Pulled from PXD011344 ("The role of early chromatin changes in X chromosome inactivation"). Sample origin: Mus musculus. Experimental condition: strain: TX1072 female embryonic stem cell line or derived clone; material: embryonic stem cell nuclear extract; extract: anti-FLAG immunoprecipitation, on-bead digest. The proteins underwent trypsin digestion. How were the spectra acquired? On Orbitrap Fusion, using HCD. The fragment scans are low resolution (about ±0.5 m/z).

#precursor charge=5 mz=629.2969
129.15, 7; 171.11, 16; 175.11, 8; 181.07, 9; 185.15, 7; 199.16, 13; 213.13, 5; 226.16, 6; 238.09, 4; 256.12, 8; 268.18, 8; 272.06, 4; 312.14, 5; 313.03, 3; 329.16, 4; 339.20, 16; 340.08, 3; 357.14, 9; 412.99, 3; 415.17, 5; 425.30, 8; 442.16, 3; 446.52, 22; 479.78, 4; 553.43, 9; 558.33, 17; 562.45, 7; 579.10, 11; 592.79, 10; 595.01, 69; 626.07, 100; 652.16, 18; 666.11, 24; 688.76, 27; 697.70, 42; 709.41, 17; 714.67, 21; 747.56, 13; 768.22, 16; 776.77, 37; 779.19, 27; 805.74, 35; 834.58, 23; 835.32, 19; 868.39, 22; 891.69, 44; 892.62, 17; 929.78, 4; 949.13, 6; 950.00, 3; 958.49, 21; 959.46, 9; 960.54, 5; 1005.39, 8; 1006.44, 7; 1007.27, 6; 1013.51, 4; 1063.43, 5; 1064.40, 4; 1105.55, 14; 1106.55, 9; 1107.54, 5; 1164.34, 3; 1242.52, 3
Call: TGPTPSTSSSDLDDPKAGSVHFSESTEHLR
Est. probability: 98%
Runners-up: none close
Chemical formula: C131H204N38O52
Calculated monoisotopic mass: 3141.4487 Da
Intensity explained: 58%
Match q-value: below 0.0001
Protein: Protein Shroom3 (Shroom3, Q9QXN0)
Residues: 805-834
Neutral mass: 3141.448 Da
Order not shown by the fragments: T1-P3, P5-S6, T7-S8, L12-D13, A17-V20, S23-E27, H28-L29
Marked peaks: y1 at 175.11; y3++ at 213.13; b3-H2O at 238.09; b3 at 256.12; a4 at 329.16; b4-H2O at 339.20; b4 at 357.14; y3 at 425.30; y8++ at 479.78; y9++ at 553.43; y15+++ at 562.45; y16+++ at 595.01; prec-H2O^5 at 626.07; y19+++ at 709.41; y20+++ at 747.56; y21+++ at 776.77; y14++ at 779.19; y22+++ at 805.74; y23+++ or y15-NH3++ at 834.58; y24+++ at 868.39; y16++ at 891.69; y17++ at 949.13; y8 at 958.49; y8 iso1 at 959.46; y9 at 1105.55; y9 iso1 at 1106.55; y21++ at 1164.34; y10 at 1242.52